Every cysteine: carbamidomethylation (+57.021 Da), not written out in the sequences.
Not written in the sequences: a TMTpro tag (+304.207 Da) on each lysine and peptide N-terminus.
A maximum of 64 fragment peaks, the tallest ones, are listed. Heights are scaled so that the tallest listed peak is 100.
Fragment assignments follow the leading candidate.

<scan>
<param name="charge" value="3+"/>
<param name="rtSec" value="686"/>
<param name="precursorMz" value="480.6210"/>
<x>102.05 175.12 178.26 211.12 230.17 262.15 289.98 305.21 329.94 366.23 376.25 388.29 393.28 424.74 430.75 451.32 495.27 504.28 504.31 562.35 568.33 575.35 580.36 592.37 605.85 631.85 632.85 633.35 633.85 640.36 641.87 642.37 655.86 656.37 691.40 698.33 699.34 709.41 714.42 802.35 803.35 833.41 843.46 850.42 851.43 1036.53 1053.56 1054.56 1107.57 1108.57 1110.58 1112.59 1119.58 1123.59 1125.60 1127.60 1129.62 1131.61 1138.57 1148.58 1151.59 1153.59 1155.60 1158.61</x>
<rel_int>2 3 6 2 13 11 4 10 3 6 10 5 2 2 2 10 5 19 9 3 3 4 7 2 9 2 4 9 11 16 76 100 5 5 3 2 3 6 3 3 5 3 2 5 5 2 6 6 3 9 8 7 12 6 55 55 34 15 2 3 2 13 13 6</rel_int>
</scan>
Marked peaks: imm E at 102.05; whole tag at 305.21; b4++ at 366.23; b1+ at 376.25; y4-NH3++ at 424.74; b5++ at 430.75; y1+ at 451.32; b6++ at 495.27; b2+ at 504.31; y2-H2O+ at 562.35; b3+ at 575.35; y2+ at 580.36; y3-H2O+ at 691.40; y3+ at 709.41; b4-NH3+ at 714.42; b5-NH3+ at 843.46
Ranking:
#1 AQAREEK: 0.90
Molecular formula: C49[13C]14H108N14[15N]4O19
Monoisotopic mass: 1438.8389 Da
Precursor mass error: +1.6 ppm
Explained intensity: 12%
Observed mass: 1438.841 Da
Residues whose order the peaks leave open: none

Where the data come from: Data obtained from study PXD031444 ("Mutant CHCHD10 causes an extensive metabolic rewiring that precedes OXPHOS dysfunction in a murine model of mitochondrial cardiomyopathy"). The sample was obtained from Mus musculus. Sample details: material: heart. The digesting enzyme was trypsin. Spectra from Orbitrap Fusion Lumos, fragmentation method HCD.